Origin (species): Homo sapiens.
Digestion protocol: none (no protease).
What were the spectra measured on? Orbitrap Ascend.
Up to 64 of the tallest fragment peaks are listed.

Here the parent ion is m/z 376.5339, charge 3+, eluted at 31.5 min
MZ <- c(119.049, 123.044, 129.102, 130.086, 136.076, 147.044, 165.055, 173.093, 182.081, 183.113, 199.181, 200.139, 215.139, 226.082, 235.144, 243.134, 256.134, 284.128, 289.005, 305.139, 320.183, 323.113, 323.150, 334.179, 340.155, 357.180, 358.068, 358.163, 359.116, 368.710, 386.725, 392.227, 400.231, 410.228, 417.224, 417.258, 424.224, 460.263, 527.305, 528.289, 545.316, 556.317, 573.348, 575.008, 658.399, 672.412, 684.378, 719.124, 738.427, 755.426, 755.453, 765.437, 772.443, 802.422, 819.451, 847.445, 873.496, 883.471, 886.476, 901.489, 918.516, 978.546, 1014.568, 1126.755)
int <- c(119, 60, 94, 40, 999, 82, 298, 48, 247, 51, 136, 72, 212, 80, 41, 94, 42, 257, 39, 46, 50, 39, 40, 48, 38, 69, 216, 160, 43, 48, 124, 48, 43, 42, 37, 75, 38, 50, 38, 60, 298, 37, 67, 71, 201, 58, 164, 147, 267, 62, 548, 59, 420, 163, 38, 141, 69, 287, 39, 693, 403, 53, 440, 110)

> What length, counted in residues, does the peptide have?
Residues: 9.

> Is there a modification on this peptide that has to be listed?
No, none to report.

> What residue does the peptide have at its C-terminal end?
Tyrosine, Y.

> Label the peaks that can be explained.
182.081 = y1+ +Y | 556.317 = b5+ | 684.378 = b6+ +Q | 392.227 = b7++ +V | 334.179 = b6-NH3++ | 765.437 = b7-H2O+ | 173.093 = a2+ | 136.076 = imm(Y)

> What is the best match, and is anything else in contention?
AERKAQVYY
Reliability: confident
Probably co-isolated: ILENIQRNK (3+, m/z 376.56): 417.258 = y3+ | 545.316 = y4+ | 658.399 = y5+ | 772.443 = y6+ | 901.489 = y7+ | 1014.568 = y8+